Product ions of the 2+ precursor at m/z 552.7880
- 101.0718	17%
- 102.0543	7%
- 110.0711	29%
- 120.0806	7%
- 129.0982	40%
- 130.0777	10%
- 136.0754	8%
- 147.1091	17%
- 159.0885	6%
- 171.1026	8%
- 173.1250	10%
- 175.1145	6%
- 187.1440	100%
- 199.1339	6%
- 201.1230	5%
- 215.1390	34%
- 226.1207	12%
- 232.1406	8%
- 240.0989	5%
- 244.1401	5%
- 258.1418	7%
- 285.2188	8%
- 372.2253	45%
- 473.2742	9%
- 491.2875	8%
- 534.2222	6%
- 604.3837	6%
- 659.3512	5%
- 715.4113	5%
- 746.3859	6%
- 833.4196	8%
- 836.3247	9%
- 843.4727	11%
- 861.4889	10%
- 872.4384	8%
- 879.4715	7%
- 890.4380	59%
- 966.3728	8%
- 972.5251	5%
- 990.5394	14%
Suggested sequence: TLGSSWTPQK (confident, 99%)
Mods: none | Calculated monoisotopic mass: 1103.5611 Da | Error: +0.3 ppm | Matched intensity: 53% | Specificity: one end was not made by the enzyme | Order taken from the database: T1-L2, P8-K10
Peak assignments: 187.1440 (a2); 890.4380 (y8); 372.2253 (y3); 215.1390 (b2); 101.0718 (Q immonium); 226.1207 (internal PQ); 473.2742 (y4); 833.4196 (y7); 872.4384 (y8-H2O); 258.1418 (y2-NH3); 746.3859 (y6); 659.3512 (y5)

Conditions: Digestion: trypsin.